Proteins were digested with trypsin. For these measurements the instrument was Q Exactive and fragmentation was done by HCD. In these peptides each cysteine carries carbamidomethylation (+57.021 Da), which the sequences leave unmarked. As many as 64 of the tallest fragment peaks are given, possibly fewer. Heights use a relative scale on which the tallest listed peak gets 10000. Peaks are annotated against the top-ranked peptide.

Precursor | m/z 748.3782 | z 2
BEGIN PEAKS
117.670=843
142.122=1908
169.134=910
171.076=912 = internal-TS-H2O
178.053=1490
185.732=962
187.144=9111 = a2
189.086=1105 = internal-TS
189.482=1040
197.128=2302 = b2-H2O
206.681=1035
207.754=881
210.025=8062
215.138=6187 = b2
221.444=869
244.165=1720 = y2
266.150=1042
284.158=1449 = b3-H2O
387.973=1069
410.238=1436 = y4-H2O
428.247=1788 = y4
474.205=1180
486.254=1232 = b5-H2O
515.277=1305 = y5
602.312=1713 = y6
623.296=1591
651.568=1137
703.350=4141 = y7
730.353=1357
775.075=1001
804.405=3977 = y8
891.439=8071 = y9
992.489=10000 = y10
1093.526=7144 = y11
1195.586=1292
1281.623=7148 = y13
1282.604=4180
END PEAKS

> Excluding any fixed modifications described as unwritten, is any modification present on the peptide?
No, there is none to report.

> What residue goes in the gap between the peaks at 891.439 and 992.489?
Gap: 101.050 | Match: threonine (T) | Residue mass: 101.048

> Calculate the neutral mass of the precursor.
Using (m/z − 1.00728) × 2, the mass is 1494.742 Da.

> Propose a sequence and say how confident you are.
LTSTTTSTTSSPSPK (prob. 0.99)